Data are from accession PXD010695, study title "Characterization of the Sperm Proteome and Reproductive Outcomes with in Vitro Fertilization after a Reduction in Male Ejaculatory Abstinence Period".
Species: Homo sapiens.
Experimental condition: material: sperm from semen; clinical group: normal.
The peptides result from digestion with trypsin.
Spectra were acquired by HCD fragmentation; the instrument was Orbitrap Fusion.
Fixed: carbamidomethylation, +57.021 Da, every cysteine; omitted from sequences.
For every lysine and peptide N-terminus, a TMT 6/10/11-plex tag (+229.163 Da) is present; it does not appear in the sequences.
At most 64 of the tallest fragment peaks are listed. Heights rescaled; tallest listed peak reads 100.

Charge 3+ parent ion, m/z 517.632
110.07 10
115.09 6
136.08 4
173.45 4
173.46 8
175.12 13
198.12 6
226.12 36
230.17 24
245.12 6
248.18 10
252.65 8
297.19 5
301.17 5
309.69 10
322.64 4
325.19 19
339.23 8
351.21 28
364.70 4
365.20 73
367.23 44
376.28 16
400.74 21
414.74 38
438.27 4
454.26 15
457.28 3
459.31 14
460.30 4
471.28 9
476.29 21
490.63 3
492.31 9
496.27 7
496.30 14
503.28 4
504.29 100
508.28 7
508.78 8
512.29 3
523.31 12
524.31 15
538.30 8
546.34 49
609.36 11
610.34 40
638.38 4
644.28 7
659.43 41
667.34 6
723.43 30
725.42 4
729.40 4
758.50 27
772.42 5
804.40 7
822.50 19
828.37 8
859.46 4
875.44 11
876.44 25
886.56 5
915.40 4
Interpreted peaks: y1 = 376.28 | y2 = 523.31 | y3 = 610.34 | y4 = 723.43 | y5 = 822.50 | y7²⁺ = 524.31 | b1 = 367.23 | b2 = 504.29 | b2²⁺ = 252.65 | b3²⁺ = 301.17 | b4 = 729.40 | b4²⁺ = 365.20 | b5²⁺ = 414.74 | b6²⁺ = 471.28 | y2-CH4SO = 459.31 | y3-CH4SO = 546.34 | y4-CH4SO = 659.43 | y5-CH4SO = 758.50 | y6-CH4SO = 886.56 | y7-CH4SO²⁺ = 492.31 | a1 = 339.23 | a2 = 476.29 | precursor-CH4SO³⁺ = 496.30 | internal PQ-CO = 198.12 | internal PQ = 226.12 | internal PQV = 325.19 | internal PQVL = 438.27 | H immonium = 110.07 | whole tag = 230.17
Best candidate: HHPQVLSM[+15.9949]K, 0.90
Modified residues: oxidation on M8; Elemental formula: C63[13C]8H117N17[15N]2O17S; Calculated monoisotopic mass: 1549.8805 Da; Intensity explained: 71%; Backbone bonds with an ion: 8 of 8; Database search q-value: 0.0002; Source protein: Bifunctional purine biosynthesis protein ATIC (ATIC, P31939); Protein positions: 469-477; Residues the ladder does not order: none